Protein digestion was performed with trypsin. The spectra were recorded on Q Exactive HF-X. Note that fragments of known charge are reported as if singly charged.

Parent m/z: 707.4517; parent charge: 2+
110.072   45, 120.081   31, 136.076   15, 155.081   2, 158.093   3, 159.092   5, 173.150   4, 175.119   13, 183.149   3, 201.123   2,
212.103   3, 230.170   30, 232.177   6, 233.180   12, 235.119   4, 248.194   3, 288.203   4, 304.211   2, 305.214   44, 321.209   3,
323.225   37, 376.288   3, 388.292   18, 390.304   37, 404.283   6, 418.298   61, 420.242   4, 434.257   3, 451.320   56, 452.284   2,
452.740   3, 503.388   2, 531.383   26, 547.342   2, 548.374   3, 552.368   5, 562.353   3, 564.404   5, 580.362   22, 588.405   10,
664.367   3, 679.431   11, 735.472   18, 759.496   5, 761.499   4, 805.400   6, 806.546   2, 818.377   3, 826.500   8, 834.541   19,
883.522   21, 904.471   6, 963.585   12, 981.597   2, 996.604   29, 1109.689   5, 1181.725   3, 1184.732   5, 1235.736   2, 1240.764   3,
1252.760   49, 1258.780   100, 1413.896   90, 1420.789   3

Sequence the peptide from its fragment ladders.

The precursor at m/z 707.4517 with charge 2+ has a neutral mass of 1412.889 Da.

y ions read from the C-terminal end; the starting point is water plus a proton (19.018):
y1 451.320: +432.302 = K(+304.21)
y2 580.362: +129.042 = E
y3 679.431: +99.069 = V
y4 826.500: +147.069 = F
y5 883.522: +57.022 = G
y6 996.604: +113.082 = L/I
Subtract the last y ion from the whole peptide (MH+): 417.29 = L/I with the terminal +304.21

b ions, from the N-terminus, starting at a proton (1.007):
b1 418.298: +417.291 = L/I with the terminal +304.21
b2 531.383: +113.085 = L/I
b3 588.405: +57.022 = G
b4 735.472: +147.067 = F
b5 834.541: +99.069 = V
b6 963.585: +129.044 = E
Delta mass, final b ion to full peptide (MH+ minus water): 432.30 = K(+304.21)

[TMTpro]-ILGFVEK[TMTpro], calculated mass 1412.889 Da, is the peptide that was matched. The steps do not tell L from I, so the letters chosen there are not shown by the ladders.

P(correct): 0.99
Peak annotations: imm. F = 120.08; cleaved tag = 305.21; a1 = 390.30; b1 = 418.30; y1 = 451.32; a2 = 503.39; b2 = 531.38; y2-18 = 562.35; y2 = 580.36; b3 = 588.41; y3 = 679.43; b4 = 735.47; a5 = 806.55; y4 = 826.50; b5 = 834.54; y5 = 883.52; b6 = 963.59; y6 = 996.60; parent = 1413.90